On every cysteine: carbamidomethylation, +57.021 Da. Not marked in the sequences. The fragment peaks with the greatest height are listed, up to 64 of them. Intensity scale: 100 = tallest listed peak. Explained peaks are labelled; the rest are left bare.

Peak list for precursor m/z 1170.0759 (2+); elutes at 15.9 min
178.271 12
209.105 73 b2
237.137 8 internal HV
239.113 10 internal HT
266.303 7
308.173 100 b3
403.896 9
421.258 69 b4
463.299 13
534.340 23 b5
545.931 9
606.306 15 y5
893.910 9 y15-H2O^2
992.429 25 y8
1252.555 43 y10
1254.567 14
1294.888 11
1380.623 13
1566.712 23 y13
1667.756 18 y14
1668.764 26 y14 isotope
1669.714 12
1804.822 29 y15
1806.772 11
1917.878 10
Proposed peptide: AHVLIHTGEKPYPCEICGTR with an M+1 precursor, probability 99%
Modifications: only the fixed ones
Calculated mass: 2337.1358 Da
Share of listed intensity explained: 79%
Cleavages seen: 9 of 19
Source protein: B-cell lymphoma 6 protein (BCL6, P41182)
Protein positions: 619-638
Organism: Homo sapiens
Neutral mass: 2338.137 Da (M+1 peak)

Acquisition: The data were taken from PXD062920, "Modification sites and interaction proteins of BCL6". Organism of origin: Homo sapiens. Recorded for this sample: material: BCL6 immunocomplex gel band; extract: BCL6 immunoprecipitation, in-gel trypsin digest; treatment: bait: BCL6. The sample was digested using trypsin. Instrument: Orbitrap Fusion Lumos (fragmentation by HCD).